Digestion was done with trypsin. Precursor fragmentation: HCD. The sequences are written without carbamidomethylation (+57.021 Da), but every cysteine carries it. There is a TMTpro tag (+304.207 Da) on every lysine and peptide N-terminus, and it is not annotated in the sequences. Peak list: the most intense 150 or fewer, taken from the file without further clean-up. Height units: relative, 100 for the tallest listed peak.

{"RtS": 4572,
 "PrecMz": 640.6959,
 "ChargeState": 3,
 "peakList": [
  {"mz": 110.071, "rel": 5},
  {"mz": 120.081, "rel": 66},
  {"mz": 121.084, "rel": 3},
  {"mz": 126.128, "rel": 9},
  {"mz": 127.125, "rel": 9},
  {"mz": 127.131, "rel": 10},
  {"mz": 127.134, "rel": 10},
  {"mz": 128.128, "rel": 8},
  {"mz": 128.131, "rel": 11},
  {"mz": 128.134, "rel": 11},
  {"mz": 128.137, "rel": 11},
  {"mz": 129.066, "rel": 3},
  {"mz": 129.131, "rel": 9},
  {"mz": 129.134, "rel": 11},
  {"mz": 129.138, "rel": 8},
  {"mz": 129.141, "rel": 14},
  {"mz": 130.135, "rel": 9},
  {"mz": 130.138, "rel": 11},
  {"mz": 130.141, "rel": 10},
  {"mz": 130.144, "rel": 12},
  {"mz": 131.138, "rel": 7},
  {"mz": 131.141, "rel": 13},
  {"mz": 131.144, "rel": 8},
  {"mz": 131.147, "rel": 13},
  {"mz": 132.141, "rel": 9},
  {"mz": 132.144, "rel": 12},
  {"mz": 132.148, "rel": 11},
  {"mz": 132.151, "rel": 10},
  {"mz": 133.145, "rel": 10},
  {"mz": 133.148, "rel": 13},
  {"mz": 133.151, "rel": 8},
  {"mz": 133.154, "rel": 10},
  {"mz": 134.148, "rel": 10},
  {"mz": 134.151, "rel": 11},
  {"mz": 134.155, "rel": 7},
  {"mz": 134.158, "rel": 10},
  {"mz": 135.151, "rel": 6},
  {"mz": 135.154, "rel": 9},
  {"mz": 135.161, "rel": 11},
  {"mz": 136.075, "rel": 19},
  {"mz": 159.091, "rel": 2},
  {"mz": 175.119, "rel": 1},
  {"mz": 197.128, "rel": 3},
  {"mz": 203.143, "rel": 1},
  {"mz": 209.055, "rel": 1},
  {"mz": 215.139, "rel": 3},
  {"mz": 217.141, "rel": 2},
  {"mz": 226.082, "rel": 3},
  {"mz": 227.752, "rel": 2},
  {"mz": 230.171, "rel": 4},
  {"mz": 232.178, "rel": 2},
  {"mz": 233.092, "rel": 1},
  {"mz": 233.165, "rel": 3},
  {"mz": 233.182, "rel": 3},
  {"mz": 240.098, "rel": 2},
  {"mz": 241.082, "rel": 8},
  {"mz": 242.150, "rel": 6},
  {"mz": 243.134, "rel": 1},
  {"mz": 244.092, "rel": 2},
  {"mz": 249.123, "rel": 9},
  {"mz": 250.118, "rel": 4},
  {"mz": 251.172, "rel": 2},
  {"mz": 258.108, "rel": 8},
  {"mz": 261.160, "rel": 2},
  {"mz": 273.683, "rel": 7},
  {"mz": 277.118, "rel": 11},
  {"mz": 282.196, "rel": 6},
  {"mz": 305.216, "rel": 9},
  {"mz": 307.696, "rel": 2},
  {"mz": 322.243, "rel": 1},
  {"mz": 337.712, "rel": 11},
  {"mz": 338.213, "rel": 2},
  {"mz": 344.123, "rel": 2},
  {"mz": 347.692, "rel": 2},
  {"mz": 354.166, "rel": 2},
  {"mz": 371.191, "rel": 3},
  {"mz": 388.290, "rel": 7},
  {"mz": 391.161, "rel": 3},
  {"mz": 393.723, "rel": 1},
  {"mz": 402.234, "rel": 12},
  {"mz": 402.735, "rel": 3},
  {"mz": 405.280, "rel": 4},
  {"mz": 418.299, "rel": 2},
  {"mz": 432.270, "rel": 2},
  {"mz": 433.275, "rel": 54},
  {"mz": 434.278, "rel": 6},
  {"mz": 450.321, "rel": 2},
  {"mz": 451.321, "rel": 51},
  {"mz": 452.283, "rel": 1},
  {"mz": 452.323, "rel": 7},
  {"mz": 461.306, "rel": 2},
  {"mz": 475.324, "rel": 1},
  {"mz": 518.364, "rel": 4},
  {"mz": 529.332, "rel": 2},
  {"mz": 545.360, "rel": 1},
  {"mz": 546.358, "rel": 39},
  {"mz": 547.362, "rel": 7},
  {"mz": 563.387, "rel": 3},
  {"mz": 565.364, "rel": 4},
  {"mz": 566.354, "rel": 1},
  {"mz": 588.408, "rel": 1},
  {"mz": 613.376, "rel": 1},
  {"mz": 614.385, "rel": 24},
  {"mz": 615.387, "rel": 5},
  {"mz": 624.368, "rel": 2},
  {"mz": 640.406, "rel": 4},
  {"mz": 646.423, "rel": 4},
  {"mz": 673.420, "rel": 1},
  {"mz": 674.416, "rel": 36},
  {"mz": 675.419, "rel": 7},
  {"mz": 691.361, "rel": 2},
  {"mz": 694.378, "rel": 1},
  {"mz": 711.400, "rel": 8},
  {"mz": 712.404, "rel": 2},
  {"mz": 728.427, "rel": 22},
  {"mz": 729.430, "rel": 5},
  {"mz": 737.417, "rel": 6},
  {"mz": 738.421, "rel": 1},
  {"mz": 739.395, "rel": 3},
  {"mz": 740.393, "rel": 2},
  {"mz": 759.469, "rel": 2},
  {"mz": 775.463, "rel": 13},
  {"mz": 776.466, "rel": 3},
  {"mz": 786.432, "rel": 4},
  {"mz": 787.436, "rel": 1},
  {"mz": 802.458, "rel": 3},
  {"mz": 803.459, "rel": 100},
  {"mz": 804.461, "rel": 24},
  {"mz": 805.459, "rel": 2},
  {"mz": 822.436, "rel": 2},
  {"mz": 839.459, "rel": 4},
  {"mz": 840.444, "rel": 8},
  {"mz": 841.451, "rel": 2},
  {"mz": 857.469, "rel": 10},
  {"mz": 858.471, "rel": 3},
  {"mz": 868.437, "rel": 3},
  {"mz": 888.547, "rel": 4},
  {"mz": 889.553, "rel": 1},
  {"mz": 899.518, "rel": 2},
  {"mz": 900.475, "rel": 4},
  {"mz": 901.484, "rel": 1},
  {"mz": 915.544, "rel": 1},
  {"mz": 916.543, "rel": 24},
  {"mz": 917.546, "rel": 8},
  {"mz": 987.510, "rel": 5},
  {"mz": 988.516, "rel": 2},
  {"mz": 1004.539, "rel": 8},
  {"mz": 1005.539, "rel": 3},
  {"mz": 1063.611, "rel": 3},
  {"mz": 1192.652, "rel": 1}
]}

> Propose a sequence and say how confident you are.
- QLQEIFENYK: 99%

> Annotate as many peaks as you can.
m/z 120.08: Imm-F
m/z 121.08: Imm-F isotope
m/z 126.13: reporter ion
m/z 127.13: reporter ion
m/z 127.13: reporter ion
m/z 127.13: reporter ion
m/z 128.13: reporter ion
m/z 128.13: reporter ion
m/z 128.13: reporter ion
m/z 128.14: reporter ion
m/z 129.13: reporter ion
m/z 129.13: reporter ion
m/z 129.14: reporter ion
m/z 129.14: reporter ion
m/z 130.14: reporter ion
m/z 130.14: reporter ion
m/z 130.14: reporter ion
m/z 130.14: reporter ion
m/z 131.14: reporter ion
m/z 131.14: reporter ion
m/z 131.14: reporter ion
m/z 131.15: reporter ion
m/z 132.14: reporter ion
m/z 132.14: reporter ion
m/z 132.15: reporter ion
m/z 132.15: reporter ion
m/z 133.15: reporter ion
m/z 133.15: reporter ion
m/z 133.15: reporter ion
m/z 133.15: reporter ion
m/z 134.15: reporter ion
m/z 134.15: reporter ion
m/z 134.16: reporter ion
m/z 134.16: reporter ion
m/z 135.15: reporter ion
m/z 135.15: reporter ion
m/z 135.16: reporter ion
m/z 136.08: Imm-Y
m/z 215.14: EI-CO internal
m/z 226.08: EN-H2O internal
m/z 233.17: IF-CO internal
m/z 240.10: QE-H2O internal
m/z 242.15: LQ internal
m/z 243.13: EI internal
m/z 244.09: EN internal
m/z 249.12: FE-CO internal
m/z 258.11: QE internal
m/z 261.16: IF internal
m/z 277.12: FE internal
m/z 305.22: intact tag
m/z 307.70: y2++
m/z 371.19: LQE internal
m/z 391.16: FEN internal
m/z 405.28: a1+
m/z 433.28: b1+
m/z 434.28: b1+ isotope
m/z 451.32: y1+
m/z 452.32: y1+ isotope
m/z 518.36: a2+
m/z 529.33: b2-NH3+
m/z 546.36: b2+
m/z 547.36: b2+ isotope
m/z 614.39: y2+
m/z 615.39: y2+ isotope
m/z 646.42: a3+
m/z 674.42: b3+
m/z 675.42: b3+ isotope
m/z 711.40: y3-NH3+
m/z 712.40: y3-NH3+ isotope
m/z 728.43: y3+
m/z 729.43: y3+ isotope
m/z 775.46: a4+
m/z 776.47: a4+ isotope
m/z 786.43: b4-NH3+
m/z 787.44: b4-NH3+ isotope
m/z 803.46: b4+
m/z 804.46: b4+ isotope
m/z 805.46: b4+ 2nd isotope
m/z 839.46: y4-H2O+
m/z 840.44: y4-NH3+
m/z 841.45: y4-NH3+ isotope
m/z 857.47: y4+
m/z 858.47: y4+ isotope
m/z 888.55: a5+
m/z 889.55: a5+ isotope
m/z 899.52: b5-NH3+
m/z 916.54: b5+
m/z 917.55: b5+ isotope
m/z 987.51: y5-NH3+
m/z 988.52: y5-NH3+ isotope
m/z 1004.54: y5+
m/z 1005.54: y5+ isotope
m/z 1063.61: b6+
m/z 1192.65: b7+

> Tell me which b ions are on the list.
b1, b2, b3, b4, b5, b6 and b7.

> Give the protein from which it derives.
Nucleoprotein TPR (TPR, P12270), residues 674 to 683.

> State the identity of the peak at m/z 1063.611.
The identity of the m/z 1063.611 peak is b6+: the first 6 residues (QLQEIF), charge 1+.

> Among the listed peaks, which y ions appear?
y1, y2, y3, y4 and y5.